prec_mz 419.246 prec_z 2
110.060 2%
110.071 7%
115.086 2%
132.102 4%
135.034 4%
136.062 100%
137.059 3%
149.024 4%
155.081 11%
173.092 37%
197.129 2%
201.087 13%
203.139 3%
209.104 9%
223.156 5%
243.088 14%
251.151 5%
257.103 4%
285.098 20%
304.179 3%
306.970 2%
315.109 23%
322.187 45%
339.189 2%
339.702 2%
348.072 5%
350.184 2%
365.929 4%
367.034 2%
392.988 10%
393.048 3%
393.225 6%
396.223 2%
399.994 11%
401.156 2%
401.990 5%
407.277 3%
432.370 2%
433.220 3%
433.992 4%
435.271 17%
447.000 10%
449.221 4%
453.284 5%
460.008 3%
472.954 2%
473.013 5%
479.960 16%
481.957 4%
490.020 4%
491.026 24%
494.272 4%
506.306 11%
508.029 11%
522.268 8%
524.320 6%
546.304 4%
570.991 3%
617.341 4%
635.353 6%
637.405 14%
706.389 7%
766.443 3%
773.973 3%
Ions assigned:
m/z 132.10: y1 +L
m/z 203.14: y2 +A
m/z 453.28: y4 +HI
m/z 524.32: y5 +A
m/z 637.41: y6 +I
m/z 766.44: y7 +E
m/z 201.09: b2 +AE
m/z 522.27: b5 +IAH
m/z 635.35: b6 +I
m/z 706.39: b7 +A
m/z 435.27: y4-H2O
m/z 617.34: b6-H2O
m/z 173.09: a2
m/z 494.27: a5
m/z 322.19: internal-IAH
m/z 393.23: internal-AHIA
m/z 110.07: Imm-H
Candidate peptides:
1. AEIAHIAL [99%]
Modifications: none
Formula: C38H64N10O11
Intensity explained: 33%
Backbone bonds with an ion: 7 of 7
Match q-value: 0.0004
Organism: Homo sapiens
Precursor neutral mass: 836.477 Da
Order taken from the database: none

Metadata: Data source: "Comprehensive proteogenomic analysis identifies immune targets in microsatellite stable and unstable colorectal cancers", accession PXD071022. Sample source (organism): Homo sapiens. Conditions of this sample: material: primary tumor tissue (large intestine); clinical group: colorectal adenocarcinoma; extract: HLA class I peptides (W6/32 immunoprecipitation). The peptides under study were measured in the absence of a protease digestion step. The data come from Orbitrap Ascend.